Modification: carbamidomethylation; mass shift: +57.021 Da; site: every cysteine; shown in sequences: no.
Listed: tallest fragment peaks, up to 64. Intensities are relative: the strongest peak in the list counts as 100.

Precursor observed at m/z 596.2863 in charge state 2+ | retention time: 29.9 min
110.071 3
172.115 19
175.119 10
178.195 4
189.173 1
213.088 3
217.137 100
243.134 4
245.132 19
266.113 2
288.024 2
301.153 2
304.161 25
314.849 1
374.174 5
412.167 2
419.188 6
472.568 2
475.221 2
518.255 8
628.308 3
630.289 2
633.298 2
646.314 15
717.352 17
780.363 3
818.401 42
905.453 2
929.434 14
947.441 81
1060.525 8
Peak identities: y(1) +R (175.12); y(2) +E (304.16); y(3) +D (419.19); y(4) +V (518.26); y(5) +Q (646.31); y(6) +A (717.35); y(7) +T (818.40); y(8) +E (947.44); y(9) +I (1060.53); b(2) +MI (245.13); b(3) +E (374.17); b(4) +T (475.22); y(5)-H2O (628.31); y(8)-H2O (929.43); a(2) (217.14); int IE (243.13)
Proposed peptide: MIETAQVDER (confidence 99%)
Modifications: none
Calculated mass: 1190.5601 Da
Mass error: -1.8 ppm
Protein match: Ras-related protein Rab-21 (RAB21, Q9UL25)
Taxon: Homo sapiens

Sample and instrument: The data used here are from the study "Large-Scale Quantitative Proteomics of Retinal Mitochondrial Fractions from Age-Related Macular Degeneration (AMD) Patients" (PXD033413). The sample originates from Homo sapiens. The proteins were cleaved with trypsin. The measurements were made on Orbitrap Fusion Lumos.